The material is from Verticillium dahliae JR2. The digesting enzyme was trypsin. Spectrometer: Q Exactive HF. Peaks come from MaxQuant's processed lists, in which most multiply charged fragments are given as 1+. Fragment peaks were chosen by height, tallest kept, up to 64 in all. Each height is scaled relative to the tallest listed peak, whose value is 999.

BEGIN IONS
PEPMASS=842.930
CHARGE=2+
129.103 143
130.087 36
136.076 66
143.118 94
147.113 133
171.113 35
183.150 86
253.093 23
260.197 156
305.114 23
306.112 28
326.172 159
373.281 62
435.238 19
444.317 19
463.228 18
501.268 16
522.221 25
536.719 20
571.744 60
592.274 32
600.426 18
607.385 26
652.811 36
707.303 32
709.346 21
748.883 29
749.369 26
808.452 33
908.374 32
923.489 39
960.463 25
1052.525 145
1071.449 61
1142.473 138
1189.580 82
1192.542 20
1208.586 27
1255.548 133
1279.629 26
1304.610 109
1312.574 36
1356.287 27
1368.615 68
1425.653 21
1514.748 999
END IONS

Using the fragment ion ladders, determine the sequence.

Precursor m/z 842.930 at 2+ works out to 1683.845 Da neutral mass.

The y ladder begins at 19.018 (water plus a proton) and is read from the C-terminus:
y1 147.113: +128.095 = K
y2 260.197: +113.084 = L/I
y3 373.281: +113.084 = L/I
y4 444.317: +71.036 = A
y5 607.385: +163.068 = Y
y7 808.452: +201.067 = a gap, perhaps N + S
y8 923.489: +115.037 = D
y9 1052.525: +129.036 = E
y10 1189.580: +137.055 = H
y11 1304.610: +115.030 = D
y13 1514.748: +210.138 = a gap, perhaps L/I + P
Remaining mass between the last y ion and MH+: 170.10 = a gap, perhaps A + V, or G + L/I

b series, read from the N-terminus, beginning at a proton (1.007):
b2 171.113: +170.106 = a gap, perhaps A + V, or G + L/I
b(n) 1312.574: +1141.461 = an open gap
b(n) 1425.653: +113.079 = L/I
The last b ion falls 241.19 short of MH+ minus water, which corresponds to a gap, perhaps K + L/I

Together the steps give [170.106][210.138]DHED[201.067]YALLK, with each open stretch written as its mass. L stands for leucine or isoleucine, which have the same mass.

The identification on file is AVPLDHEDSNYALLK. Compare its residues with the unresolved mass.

AV accounts for the 170.106 gap (calc. 170.106).
PL accounts for the 210.138 gap (calc. 210.137).
SN accounts for the 201.067 gap (calc. 201.075).
Peptide mass: 1683.847 Da (calculated).

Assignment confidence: near certain
Annotated peaks: y1-H2O 129.103 | y1-NH3 130.087 | immonium Y 136.076 | a2 143.118 | y1 147.113 | b2 171.113 | int DH 253.093 | y2 260.197 | int PLD 326.172 | y3 373.281 | y4 444.317 | int PLDH 463.228 | int PLDHE 592.274 | y5 607.385 | y11++ 652.811 | int PLDHED 707.303 | y12++ 709.346 | y13-H2O++ 748.883 | y13-NH3++ 749.369 | y7 808.452 | y8 923.489 | y9 1052.525 | y10 1189.580 | y11 1304.610 | b12 1312.574 | b13 1425.653 | y13 1514.748